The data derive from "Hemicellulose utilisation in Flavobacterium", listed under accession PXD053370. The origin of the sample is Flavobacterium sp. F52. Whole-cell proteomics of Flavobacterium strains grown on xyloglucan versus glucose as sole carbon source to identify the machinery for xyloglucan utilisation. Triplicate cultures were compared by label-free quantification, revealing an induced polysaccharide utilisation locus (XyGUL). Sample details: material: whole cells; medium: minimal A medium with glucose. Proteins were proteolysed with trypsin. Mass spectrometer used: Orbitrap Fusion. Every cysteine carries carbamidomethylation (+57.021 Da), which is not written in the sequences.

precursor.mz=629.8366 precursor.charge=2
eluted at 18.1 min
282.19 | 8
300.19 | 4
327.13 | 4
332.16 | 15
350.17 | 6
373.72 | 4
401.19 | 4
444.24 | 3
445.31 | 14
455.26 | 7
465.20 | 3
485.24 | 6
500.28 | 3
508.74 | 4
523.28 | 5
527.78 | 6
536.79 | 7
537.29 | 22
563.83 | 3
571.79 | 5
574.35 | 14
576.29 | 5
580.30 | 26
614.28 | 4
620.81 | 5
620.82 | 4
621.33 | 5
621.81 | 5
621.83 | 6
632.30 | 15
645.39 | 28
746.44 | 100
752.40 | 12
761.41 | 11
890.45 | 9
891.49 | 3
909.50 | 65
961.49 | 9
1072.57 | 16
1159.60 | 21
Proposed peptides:
1. VSYYTAEGLKK - 0.99
Chemical formula: C58H91N13O18; Calculated monoisotopic mass: 1257.6605 Da; Error: -1.5 ppm; Cleavages seen: 7 of 10; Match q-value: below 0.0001; Residues the ladder does not order: G8-K11
Peaks accounted for:
| m/z | ion |
|---|---|
| 327.13 | internal YY |
| 332.16 | b3-H2O |
| 350.17 | b3 |
| 373.72 | y7(2+) |
| 445.31 | y4 |
| 455.26 | y8(2+) |
| 465.20 | internal YTAE |
| 527.78 | y9-H2O(2+) |
| 536.79 | y9(2+) |
| 571.79 | y10-NH3(2+) |
| 574.35 | y5 |
| 580.30 | y10(2+) |
| 614.28 | b5 |
| 620.82 | precursor-H2O(2+) |
| 621.33 | precursor-NH3(2+) |
| 621.83 | precursor-NH3(2+) isotope |
| 645.39 | y6 |
| 746.44 | y7 |
| 891.49 | y8-H2O |
| 909.50 | y8 |
| 1072.57 | y9 |
| 1159.60 | y10 |